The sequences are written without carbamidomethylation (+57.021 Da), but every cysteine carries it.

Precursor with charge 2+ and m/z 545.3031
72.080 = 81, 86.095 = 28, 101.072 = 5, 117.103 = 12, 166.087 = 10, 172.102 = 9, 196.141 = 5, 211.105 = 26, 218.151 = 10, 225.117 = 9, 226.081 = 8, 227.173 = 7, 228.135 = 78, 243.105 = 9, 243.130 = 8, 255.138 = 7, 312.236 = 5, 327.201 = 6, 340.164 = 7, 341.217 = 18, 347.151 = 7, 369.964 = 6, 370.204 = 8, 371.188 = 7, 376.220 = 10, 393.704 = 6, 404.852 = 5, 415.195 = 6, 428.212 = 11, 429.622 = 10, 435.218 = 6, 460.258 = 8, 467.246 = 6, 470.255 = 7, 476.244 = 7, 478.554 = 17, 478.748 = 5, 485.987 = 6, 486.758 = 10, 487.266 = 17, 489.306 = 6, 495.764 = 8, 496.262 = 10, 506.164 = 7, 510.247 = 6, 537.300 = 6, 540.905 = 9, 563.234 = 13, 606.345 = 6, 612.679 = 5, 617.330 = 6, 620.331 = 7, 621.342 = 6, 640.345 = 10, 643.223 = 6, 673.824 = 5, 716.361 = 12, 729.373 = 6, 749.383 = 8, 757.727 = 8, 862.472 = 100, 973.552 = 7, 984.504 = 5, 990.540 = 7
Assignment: VQLEMLGTAK
Assignment confidence: confident, 99%
Elemental formula: C47H84N12O15S
Theoretical neutral mass: 1088.5900 Da
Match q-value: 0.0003
Protein match: Chaperonin CPN60-like 2 (L484_005105, W9SI39)
Residues: 297-306
Residues whose order the peaks leave open: G7-T8, A9-K10
Explained peaks: 218.151 y2, 376.220 y4, 489.306 y5, 620.331 y6, 749.383 y7, 862.472 y8, 990.540 y9, 495.764 y9^2, 228.135 b2, 341.217 b3, 470.255 b4, 486.758 y9-H2O^2, 211.105 b2-NH3, 72.080 Imm-V, 86.095 Imm-L/I, 101.072 Imm-Q, 496.262 y9^2 isotope

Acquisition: The origin of the sample is Morus alba. Conditions of this sample: material: suspension culture cells; extract: total protein, phenol extraction, tryptic digest; treatment: control (unelicited); time: 72 h. Digestion was done with trypsin. How were the spectra acquired? On 6550 iFunnel Q-TOF LC/MS, using CID.